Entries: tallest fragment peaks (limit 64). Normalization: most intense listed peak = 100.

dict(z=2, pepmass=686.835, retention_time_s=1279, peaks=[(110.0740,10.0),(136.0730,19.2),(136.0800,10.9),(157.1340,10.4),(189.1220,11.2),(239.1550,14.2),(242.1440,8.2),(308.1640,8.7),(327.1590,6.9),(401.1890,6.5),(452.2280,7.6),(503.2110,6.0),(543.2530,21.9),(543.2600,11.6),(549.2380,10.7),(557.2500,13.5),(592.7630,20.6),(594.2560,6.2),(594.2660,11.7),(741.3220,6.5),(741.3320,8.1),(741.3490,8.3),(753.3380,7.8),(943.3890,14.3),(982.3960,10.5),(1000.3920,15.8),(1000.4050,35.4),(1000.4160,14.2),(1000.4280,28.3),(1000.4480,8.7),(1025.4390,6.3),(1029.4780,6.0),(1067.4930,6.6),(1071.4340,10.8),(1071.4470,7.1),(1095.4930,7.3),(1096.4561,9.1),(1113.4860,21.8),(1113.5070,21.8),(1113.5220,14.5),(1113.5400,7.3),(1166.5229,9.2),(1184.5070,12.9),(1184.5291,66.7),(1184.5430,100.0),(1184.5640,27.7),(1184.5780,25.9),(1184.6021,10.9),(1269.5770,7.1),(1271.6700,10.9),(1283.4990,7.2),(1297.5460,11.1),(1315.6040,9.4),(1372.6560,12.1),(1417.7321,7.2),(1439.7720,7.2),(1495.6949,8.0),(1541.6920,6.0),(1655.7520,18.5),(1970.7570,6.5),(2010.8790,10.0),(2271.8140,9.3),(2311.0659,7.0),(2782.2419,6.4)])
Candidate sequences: {"GDGIHNFSDGLAIG": "50%", "GDGLHNFSDGLAIG": "50%"}
Leucine and isoleucine cannot be told apart here.
Interpreted peaks (top candidate):
  189.1220 y2
  1315.6040 y13
  594.2660 b6
  741.3320 b7
  943.3890 b9
  1000.4160 b10
  1113.4860 b11
  557.2500 b11²⁺
  1184.5291 b12
  592.7630 b12²⁺
  982.3960 b10-H2O
  1095.4930 b11-H2O
  1096.4561 b11-NH3
  1166.5229 b12-H2O
  1372.6560 p
  110.0740 Imm-H

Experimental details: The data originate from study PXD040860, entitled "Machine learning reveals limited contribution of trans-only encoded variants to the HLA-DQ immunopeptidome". The sample was taken from Homo sapiens. HLA-DQ-bound peptides were purified with an HLA-DQ-specific antibody from 16 HLA-homozygous B lymphoblastoid cell lines covering 14 frequent HLA-DQ molecules. The data were used to train and evaluate a peptide presentation predictor and to test whether trans-only HLA-DQ alpha/beta variants contribute to the HLA-DQ immunopeptidome. Each cell line's eluate was fractionated by reversed-phase HPLC, and each fraction was run separately. Experimental condition: run type: fraction series; strain: IHW09061; material: HLA-homozygous B lymphoblastoid cells; medium: RPMI with 15% fetal bovine serum and sodium pyruvate; extract: HLA-DQ-bound peptides (SPVL3 antibody affinity eluate); fraction: RP-HPLC fraction 22. Digestion: none; peptides measured without protease treatment. Instrument of acquisition: TripleTOF 5600.